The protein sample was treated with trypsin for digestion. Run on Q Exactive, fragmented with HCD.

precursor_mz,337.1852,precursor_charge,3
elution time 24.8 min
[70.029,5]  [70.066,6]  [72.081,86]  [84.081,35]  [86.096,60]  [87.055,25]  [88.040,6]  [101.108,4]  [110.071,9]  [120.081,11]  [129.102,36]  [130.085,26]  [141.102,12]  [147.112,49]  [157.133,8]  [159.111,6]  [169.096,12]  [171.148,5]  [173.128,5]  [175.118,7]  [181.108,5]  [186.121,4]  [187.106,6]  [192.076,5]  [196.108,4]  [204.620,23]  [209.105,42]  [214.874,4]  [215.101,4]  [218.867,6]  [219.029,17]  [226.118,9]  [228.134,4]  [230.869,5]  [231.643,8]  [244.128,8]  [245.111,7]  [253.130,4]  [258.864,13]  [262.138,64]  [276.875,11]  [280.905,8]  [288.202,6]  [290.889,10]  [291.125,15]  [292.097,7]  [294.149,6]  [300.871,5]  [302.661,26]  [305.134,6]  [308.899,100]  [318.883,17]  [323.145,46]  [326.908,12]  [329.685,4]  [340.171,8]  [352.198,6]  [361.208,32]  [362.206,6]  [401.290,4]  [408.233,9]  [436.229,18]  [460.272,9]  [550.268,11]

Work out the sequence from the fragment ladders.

With a charge of 3+, the precursor at m/z 337.1852 amounts to 1008.534 Da as a neutral molecule.

The y ions, taken from the C-terminus, build up from water plus a proton (19.018):
y1 147.112: +128.094 = K
y2 262.138: +115.026 = D
y3 361.208: +99.070 = V
y4 460.272: +99.064 = V
Final y -> MH+: 549.27 = a gap (residues unknown)

b ions, from the N-terminus, starting at a proton (1.007):
b2 209.105: +208.098 = tentatively A + H, order unknown
b3 323.145: +114.040 = N
b4 436.229: +113.084 = L/I
b5 550.268: +114.039 = N

These singly charged ions give only part of the sequence: <208.098>NLNVVDK. Any L could be I.

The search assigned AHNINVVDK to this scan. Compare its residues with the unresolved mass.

AH accounts for the 208.098 gap (calc. 208.096).
Calculated mass 1008.535 Da; observed 1008.534 Da.

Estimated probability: 0.99
What each peak is: 147.112 y(1) +K; 262.138 y(2) +D; 361.208 y(3) +V; 181.108 y(3)(2+); 460.272 y(4) +V; 209.105 b(2) +AH; 323.145 b(3) +N; 436.229 b(4) +I; 550.268 b(5) +N; 129.102 y(1)-H2O; 130.085 y(1)-NH3; 244.128 y(2)-H2O; 245.111 y(2)-NH3; 305.134 b(3)-H2O; 408.233 a(4); 187.106 int VD-CO; 215.101 int VD; 228.134 int NI; 72.081 imm. V; 84.081 imm. K-NH3; 86.096 imm. L/I; 87.055 imm. N; 88.040 imm. D; 101.108 imm. K; 110.071 imm. H